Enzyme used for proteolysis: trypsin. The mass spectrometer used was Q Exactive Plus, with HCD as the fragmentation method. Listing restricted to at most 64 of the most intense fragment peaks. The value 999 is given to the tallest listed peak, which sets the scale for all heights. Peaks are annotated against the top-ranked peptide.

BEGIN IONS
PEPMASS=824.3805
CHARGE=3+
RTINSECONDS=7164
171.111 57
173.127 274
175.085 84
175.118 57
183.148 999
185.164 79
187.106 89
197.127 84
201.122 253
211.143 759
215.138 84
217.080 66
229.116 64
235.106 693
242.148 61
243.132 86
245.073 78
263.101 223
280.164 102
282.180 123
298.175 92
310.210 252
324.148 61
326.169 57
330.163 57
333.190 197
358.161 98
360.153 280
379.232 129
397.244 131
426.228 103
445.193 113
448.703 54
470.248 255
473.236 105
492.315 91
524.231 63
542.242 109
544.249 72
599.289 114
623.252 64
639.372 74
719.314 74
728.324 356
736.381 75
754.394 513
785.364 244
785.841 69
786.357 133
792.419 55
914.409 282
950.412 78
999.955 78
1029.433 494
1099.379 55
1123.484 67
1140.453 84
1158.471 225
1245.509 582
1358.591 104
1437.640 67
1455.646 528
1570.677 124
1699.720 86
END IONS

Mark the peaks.
y(2) 333.190, y(3) 470.248, y(4) 599.289, y(5) 785.364, y(6) 914.409, y(7) 1029.433, y(8) 1158.471, y(9) 1245.509, y(9)^2 623.252, y(10) 1358.591, y(11) 1455.646, y(11)^2 728.324, y(12) 1570.677, y(12)^2 785.841, y(13) 1699.720, y(15)^2 950.412, y(16)^2 999.955, b(2) 263.101, b(3) 360.153, b(4) 473.236, y(6)-H2O^2 448.703, y(8)-H2O 1140.453, y(11)-H2O 1437.640, y(11)-H2O^2 719.314, a(2) 235.106, int(SI-CO) 173.127, int(PI-CO) 183.148, int(VS) 187.106, int(SI) 201.122, int(PI) 211.143, int(IE-CO) 215.138, int(SE) 217.080, int(IE) 243.132, int(ED) 245.073, int(PLS-H2O) 280.164, int(PLS) 298.175, int(PIV) 310.210, int(DPL) 326.169, int(SIE) 330.163, int(IED) 358.161, int(PIVS) 397.244, int(SIED) 445.193, int(PLSED) 542.242

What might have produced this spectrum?
DFPIVSIEDPLSEDEWEHWK
Confidence in the match: 90%